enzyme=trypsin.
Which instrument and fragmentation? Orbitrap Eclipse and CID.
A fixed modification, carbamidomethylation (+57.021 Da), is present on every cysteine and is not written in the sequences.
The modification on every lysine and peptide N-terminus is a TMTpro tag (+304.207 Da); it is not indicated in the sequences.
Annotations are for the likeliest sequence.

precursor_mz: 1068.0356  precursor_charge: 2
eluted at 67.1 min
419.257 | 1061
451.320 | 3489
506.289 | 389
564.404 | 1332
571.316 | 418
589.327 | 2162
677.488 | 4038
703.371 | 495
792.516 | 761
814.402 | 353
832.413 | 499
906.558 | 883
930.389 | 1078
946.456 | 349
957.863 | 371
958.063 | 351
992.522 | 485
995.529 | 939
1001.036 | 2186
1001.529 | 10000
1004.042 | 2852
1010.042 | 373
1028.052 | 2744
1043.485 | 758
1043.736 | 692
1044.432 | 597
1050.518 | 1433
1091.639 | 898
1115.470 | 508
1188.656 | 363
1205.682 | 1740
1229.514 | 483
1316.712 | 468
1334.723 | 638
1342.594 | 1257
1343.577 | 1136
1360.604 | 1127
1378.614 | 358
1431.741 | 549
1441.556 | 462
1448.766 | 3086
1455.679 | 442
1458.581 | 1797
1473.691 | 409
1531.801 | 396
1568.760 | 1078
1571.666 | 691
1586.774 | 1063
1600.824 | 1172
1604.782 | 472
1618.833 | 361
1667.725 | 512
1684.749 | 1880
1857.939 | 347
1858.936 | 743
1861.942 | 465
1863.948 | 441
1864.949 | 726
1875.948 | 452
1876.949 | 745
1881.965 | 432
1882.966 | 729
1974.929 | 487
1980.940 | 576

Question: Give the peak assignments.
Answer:
451.320 → y1
564.404 → y2
677.488 → y3
792.516 → y4
906.558 → y5
1091.639 → y7
1205.682 → y8
1334.723 → y9
1448.766 → y10
419.257 → b1
506.289 → b2
930.389 → b5
1044.432 → b6
1115.470 → b7
1229.514 → b8
1458.581 → b10
1571.666 → b11
1684.749 → b12
1188.656 → y8-NH3
1316.712 → y9-H2O
1431.741 → y10-NH3
1531.801 → y11-H3PO4
1618.833 → y12-H3PO4
589.327 → b3-H3PO4
703.371 → b4-H3PO4
832.413 → b5-H3PO4
946.456 → b6-H3PO4
1360.604 → b10-H3PO4
1441.556 → b10-NH3
1473.691 → b11-H3PO4
1586.774 → b12-H3PO4
1667.725 → b12-NH3

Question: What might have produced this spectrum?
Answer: NST[Phospho]NENANNDLLK - 95%

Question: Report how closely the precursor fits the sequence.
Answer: m/z (calc) = 1068.0349; error = +0.6 ppm.

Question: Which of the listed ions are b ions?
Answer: b1, b2, b5, b6, b7, b8, b10, b11 and b12.

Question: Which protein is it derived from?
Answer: Uncharacterized protein (PF3D7_1036900, A0A143ZYL5), residues 263 to 275.

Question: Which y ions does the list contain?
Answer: y1, y2, y3, y4, y5, y7, y8, y9 and y10.